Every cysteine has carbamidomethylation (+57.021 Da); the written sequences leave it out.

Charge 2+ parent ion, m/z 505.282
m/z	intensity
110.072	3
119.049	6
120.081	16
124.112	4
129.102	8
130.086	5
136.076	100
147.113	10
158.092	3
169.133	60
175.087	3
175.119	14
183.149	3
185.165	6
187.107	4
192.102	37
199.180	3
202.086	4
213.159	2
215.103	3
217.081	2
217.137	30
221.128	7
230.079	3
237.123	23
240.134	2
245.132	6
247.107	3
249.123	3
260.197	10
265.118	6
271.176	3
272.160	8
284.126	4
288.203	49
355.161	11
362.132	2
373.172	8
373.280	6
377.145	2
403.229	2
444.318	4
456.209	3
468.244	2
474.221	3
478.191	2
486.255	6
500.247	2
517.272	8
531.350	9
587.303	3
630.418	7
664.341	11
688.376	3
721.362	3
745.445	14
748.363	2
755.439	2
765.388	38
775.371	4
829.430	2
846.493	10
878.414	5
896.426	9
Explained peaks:
147.11  y1
260.20  y2
373.28  y3
444.32  y4
531.35  y5
630.42  y6
745.45  y7
846.49  y8
265.12  b2
129.10  y1-H2O
130.09  y1-NH3
247.11  b2-H2O
362.13  b3-H2O
237.12  a2
272.16  internal-SAL
373.17  internal-DVSA
136.08  imm. Y
Ranking:
- YTDVSALLK, 99%
Molecular formula: C46H76N10O15
Calculated mass: 1008.5492 Da
Bonds covered: 8 of 8
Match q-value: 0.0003
Residues the ladder does not order: none

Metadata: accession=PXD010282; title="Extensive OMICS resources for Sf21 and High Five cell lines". Species listed for the study: Spodoptera frugiperda and Trichoplusia ni. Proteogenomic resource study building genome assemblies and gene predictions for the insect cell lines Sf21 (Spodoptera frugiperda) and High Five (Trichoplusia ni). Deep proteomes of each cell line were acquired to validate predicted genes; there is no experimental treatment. Sample details: strain: Sf21; material: cells; extract: tryptic peptides, high pH reversed-phase prefractionated; method: MaxQuant Andromeda peak list, HCD FTMS. Digestion of the proteins employed trypsin. Charge deconvolution was applied to those fragments whose charge was readable.